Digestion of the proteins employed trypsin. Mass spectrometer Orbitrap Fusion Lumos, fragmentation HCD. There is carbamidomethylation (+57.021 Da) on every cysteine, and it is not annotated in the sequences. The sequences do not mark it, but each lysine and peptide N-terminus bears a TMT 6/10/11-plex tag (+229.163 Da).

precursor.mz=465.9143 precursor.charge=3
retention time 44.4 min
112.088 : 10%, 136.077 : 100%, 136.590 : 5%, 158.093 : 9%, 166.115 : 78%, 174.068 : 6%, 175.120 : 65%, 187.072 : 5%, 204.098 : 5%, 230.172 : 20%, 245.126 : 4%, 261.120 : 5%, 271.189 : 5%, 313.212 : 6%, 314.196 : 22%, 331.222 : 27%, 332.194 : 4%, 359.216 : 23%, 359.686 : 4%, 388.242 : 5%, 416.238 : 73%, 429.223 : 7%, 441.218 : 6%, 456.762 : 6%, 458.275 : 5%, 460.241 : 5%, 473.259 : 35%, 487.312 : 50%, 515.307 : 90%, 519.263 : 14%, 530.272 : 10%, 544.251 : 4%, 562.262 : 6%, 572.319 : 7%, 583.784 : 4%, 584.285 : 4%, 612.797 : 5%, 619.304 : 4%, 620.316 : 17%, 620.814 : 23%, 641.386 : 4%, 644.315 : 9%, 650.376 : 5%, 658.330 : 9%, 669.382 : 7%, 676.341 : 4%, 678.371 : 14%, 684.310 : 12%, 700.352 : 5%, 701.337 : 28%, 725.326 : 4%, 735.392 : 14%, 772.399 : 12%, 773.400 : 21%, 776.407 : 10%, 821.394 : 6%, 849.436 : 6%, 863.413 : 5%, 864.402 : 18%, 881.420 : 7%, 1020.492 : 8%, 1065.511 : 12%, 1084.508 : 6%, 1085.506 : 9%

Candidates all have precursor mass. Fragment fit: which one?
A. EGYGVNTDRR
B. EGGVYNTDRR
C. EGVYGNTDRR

Chosen: C (EGVYGNTDRR). The matched b and y ions number 9 for A, 11 for B and 14 for C.

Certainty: confident
What each peak is: 175.120 [y1]; 331.222 [y2]; 166.115 [y2^2]; 359.686 [y6^2]; 881.420 [y7]; 441.218 [y7^2]; 519.263 [y9^2]; 359.216 [b1]; 416.238 [b2]; 515.307 [b3]; 678.371 [b4]; 735.392 [b5]; 849.436 [b6]; 1065.511 [b8]; 158.093 [y1-17]; 313.212 [y2-18]; 314.196 [y2-17]; 429.223 [y3-17]; 530.272 [y4-17]; 644.315 [y5-17]; 700.352 [y6-18]; 701.337 [y6-17]; 863.413 [y7-18]; 864.402 [y7-17]; 1020.492 [y9-17]; 388.242 [a2]; 487.312 [a3]; 650.376 [a4]; 460.241 [precursor-17^3]; 112.088 [imm R-17]; 136.077 [imm Y]; 230.172 [cleaved tag]